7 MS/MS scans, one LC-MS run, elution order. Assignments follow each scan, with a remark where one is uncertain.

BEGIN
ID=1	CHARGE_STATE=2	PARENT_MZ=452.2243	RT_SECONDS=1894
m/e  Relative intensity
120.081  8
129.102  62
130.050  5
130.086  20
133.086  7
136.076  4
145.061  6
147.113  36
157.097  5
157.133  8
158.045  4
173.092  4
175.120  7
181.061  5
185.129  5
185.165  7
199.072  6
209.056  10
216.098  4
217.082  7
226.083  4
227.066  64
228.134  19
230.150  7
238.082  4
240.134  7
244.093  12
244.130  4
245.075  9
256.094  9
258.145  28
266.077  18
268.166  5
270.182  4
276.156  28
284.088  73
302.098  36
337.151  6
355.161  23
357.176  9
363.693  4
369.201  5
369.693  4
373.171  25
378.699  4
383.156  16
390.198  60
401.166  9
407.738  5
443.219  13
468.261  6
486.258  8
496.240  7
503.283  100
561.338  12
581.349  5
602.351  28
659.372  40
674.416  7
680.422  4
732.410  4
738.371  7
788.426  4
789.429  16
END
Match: [+27.9949]-ESGVINEK
ID confidence: 85%
Not ruled out: none of these 15%
Modifications: formylation on the N-terminus
Intensity explained: 76%
Order taken from the database: none
Ion assignments: y(1)-H2O at 129.102, a(1) at 130.050, y(1)-NH3 at 130.086, internal-SG at 145.061, y(1) at 147.113, internal-GV at 157.097, b(1) at 158.045, internal-NE-CO at 216.098, a(2) at 217.082, internal-NE-H2O at 226.083, b(2)-H2O at 227.066, internal-IN at 228.134, internal-NE at 244.093, internal-SGV at 244.130, b(2) at 245.075, y(2)-H2O at 258.145, internal-GVI at 270.182, y(2) at 276.156, b(3)-H2O at 284.088, b(3) at 302.098, internal-INE at 357.176, y(3)-NH3 at 373.171, b(4)-H2O at 383.156, y(3) at 390.198, b(4) at 401.166, precursor-H2O++ at 443.219, y(4)-NH3 at 486.258, b(5)-H2O at 496.240, y(4) at 503.283, y(5) at 602.351, y(6) at 659.372

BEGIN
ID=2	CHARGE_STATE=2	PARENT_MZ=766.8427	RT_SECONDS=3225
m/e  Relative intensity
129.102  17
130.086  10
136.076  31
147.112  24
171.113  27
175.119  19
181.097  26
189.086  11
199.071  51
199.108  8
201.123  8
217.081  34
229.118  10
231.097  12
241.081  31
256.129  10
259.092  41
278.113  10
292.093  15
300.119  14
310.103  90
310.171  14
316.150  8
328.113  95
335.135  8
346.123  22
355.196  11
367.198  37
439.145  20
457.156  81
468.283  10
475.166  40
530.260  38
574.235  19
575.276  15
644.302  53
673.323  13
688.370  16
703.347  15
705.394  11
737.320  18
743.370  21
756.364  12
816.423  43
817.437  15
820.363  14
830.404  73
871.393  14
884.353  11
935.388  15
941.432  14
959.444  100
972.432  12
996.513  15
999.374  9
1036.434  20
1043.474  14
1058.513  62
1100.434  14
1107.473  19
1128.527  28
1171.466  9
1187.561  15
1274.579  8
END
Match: [+27.9949]-ETSEVESVNYGYK
ID confidence: 90%
Modifications: formylation on the N-terminus
Intensity explained: 61%
Order taken from the database: E1-T2, G11-Y12
Ion assignments: y(1)-H2O at 129.102, y(1)-NH3 at 130.086, immonium Y at 136.076, y(1) at 147.112, internal-TS at 189.086, internal-SE-H2O at 199.071, internal-EV-CO at 201.123, internal-SE at 217.081, internal-EV at 229.118, a(2) at 231.097, b(2)-H2O at 241.081, b(2) at 259.092, internal-NY at 278.113, internal-SEV at 316.150, b(3)-H2O at 328.113, internal-NYG at 335.135, b(3) at 346.123, y(3) at 367.198, b(4)-H2O at 457.156, b(4) at 475.166, y(4) at 530.260, b(5) at 574.235, y(5) at 644.302, y(6) at 743.370, y(7) at 830.404, y(8)-H2O at 941.432, y(8) at 959.444, y(9) at 1058.513, y(10) at 1187.561, y(11) at 1274.579

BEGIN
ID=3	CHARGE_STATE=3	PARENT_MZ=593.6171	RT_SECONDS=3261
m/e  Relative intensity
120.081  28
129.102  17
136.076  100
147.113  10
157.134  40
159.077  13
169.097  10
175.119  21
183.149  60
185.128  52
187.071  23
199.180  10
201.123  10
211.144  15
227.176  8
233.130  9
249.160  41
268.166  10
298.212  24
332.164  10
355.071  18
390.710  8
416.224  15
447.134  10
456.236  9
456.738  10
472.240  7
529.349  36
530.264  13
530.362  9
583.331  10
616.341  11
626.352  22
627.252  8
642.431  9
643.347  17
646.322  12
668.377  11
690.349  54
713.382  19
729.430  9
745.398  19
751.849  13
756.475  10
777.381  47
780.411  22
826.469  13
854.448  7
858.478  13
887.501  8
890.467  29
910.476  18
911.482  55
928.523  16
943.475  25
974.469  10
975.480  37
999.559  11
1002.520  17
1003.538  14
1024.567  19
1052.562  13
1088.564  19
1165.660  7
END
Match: YLDDN[+0.9840]TIYHLNPSGR
ID confidence: 80%
Not ruled out: none of these 20%
Ion assignments: immonium Y at 136.076, y(1) at 175.119, a(2) at 249.160, y(7)++ at 390.710, y(4) at 416.224, internal-DDN[+0.9840]T at 447.134, y(8)++ at 472.240, y(5) at 530.264, y(6) at 643.347, y(13)++ at 751.849, y(7) at 780.411, y(8) at 943.475

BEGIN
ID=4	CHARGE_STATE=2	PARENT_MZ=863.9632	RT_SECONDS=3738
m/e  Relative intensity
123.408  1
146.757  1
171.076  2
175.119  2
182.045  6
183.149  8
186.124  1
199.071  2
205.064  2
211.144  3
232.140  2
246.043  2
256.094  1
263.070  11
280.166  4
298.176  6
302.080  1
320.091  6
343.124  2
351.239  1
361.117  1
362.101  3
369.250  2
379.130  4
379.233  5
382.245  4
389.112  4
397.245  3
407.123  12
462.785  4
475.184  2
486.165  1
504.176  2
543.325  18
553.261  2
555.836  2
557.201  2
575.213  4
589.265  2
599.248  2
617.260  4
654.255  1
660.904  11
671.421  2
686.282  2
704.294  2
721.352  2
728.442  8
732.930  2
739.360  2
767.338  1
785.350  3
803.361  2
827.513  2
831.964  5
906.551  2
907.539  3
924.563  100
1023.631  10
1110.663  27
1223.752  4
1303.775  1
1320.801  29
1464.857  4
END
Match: DM[+15.9949]GSPISVPVGKPTLGR
ID confidence: 99%
Modifications: oxidation on M2
Intensity explained: 90%
Order taken from the database: D1-M2, P13-L15
Ion assignments: y(1) at 175.119, internal-PI-CO at 183.149, internal-GK at 186.124, b(2)-CH4SO at 199.071, internal-M[+15.9949]G at 205.064, internal-PI at 211.144, y(2) at 232.140, b(3)-CH4SO at 256.094, b(2) at 263.070, internal-SPI-H2O at 280.166, internal-SPI at 298.176, b(3)-H2O at 302.080, b(3) at 320.091, b(4)-CH4SO at 343.124, a(4) at 379.130, internal-PVGK at 382.245, b(4)-H2O at 389.112, internal-PISV at 397.245, b(4) at 407.123, y(9)++ at 462.785, b(5)-H2O at 486.165, b(5) at 504.176, y(5) at 543.325, b(6)-CH4SO at 553.261, y(11)++ at 555.836, a(6) at 589.265, b(6)-H2O at 599.248, b(6) at 617.260, y(13)++ at 660.904, y(6) at 671.421, b(7)-H2O at 686.282, b(7) at 704.294, y(7) at 728.442, y(15)++ at 732.930, b(8)-CH4SO at 739.360, b(8)-H2O at 785.350, b(8) at 803.361, y(8) at 827.513, precursor-CH4SO++ at 831.964, y(9)-H2O at 906.551, y(9)-NH3 at 907.539, y(9) at 924.563, y(10) at 1023.631, y(11) at 1110.663, y(12) at 1223.752, y(13)-NH3 at 1303.775, y(13) at 1320.801, y(15) at 1464.857

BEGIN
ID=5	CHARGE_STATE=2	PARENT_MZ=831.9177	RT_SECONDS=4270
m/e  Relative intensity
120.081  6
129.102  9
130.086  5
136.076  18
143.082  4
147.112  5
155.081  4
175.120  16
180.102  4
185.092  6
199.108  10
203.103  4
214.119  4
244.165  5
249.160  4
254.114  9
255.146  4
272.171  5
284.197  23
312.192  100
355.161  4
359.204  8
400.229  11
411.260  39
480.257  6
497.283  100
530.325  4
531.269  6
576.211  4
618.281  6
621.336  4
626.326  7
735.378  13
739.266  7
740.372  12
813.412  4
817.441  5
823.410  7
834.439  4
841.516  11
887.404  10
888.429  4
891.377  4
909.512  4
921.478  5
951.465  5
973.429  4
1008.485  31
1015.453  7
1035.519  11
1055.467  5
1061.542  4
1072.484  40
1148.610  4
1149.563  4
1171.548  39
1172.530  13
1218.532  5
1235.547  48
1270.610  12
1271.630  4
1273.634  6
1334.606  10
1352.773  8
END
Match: GGVATEINSVNYVSPR
ID confidence: 90%
Modifications: none
Intensity explained: 13%
Order taken from the database: G1-V3, A4-E6, Y12-V13
Ion assignments: immonium Y at 136.076, y(1) at 175.120, b(3) at 214.119, y(2)-NH3 at 255.146, y(2) at 272.171, y(3) at 359.204, y(5) at 621.336, y(6) at 735.378, precursor-NH3++ at 823.410, y(7) at 834.439, y(8) at 921.478, y(9) at 1035.519, y(10) at 1148.610

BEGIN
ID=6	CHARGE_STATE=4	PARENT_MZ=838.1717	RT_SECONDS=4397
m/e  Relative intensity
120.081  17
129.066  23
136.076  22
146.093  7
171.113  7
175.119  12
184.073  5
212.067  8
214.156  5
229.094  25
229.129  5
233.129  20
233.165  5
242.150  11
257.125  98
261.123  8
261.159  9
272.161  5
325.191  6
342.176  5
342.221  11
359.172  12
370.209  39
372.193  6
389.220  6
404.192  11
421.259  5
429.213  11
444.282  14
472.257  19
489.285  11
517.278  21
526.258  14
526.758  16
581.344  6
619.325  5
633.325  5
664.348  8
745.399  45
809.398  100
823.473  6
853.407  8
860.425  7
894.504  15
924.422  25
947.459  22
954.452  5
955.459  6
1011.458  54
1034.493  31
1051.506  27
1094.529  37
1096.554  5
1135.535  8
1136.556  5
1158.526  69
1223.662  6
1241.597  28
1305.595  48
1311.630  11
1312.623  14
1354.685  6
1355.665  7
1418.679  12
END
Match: NNITGLVDYM[+15.9949]KNPTTYDGLESIAEIHPSIK
ID confidence: 85%
Not ruled out: none of these 15%
Modifications: oxidation on M10
Intensity explained: 10%
Order taken from the database: T4-K11, N12-L19, E20-I22, E24-I25, P27-K30
Ion assignments: immonium Y at 136.076, b(2)-NH3 at 212.067, b(2) at 229.094, b(3) at 342.176, y(4) at 444.282, y(5) at 581.344, b(11)++ at 633.325, y(7) at 823.473, y(8) at 894.504, y(11) at 1223.662

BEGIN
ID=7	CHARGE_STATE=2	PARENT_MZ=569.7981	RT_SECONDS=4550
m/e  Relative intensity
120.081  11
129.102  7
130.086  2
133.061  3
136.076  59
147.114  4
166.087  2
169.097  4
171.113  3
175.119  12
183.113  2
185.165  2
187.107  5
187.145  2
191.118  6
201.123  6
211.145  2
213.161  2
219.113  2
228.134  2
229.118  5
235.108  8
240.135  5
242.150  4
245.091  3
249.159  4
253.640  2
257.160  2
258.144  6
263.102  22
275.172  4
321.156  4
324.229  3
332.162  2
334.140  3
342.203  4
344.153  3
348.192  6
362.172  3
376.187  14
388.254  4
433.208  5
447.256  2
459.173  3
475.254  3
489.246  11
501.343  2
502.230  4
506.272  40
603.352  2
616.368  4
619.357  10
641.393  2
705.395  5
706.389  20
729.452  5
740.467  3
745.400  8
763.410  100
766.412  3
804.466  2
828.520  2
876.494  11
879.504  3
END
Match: [+27.9949]-AYLGSLPAYR
ID confidence: 90%
Modifications: formylation on the N-terminus
Intensity explained: 73%
Order taken from the database: A1-Y2, P7-Y9
Ion assignments: immonium Y at 136.076, internal-PA at 169.097, internal-LG at 171.113, y(1) at 175.119, internal-SL-H2O at 183.113, internal-SL at 201.123, internal-LP at 211.145, a(2) at 235.108, internal-LGS-H2O at 240.135, b(2)-H2O at 245.091, internal-LGS at 258.144, b(2) at 263.102, y(2)-NH3 at 321.156, internal-PAY at 332.162, a(3) at 348.192, b(3) at 376.187, b(4) at 433.208, y(4)-NH3 at 489.246, b(5)-H2O at 502.230, y(4) at 506.272, y(5) at 619.357, y(6) at 706.389, y(7)-H2O at 745.400, y(7) at 763.410, y(8) at 876.494

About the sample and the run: Recorded for this sample: organism: Undaria pinnatifida; medium: Provasoli enriched seawater; extract: acid-extracted histones, in-gel trypsin digest; method: Orbitrap Astral, data-dependent acquisition. Proteins were digested with trypsin. The peptide ions were fragmented by HCD.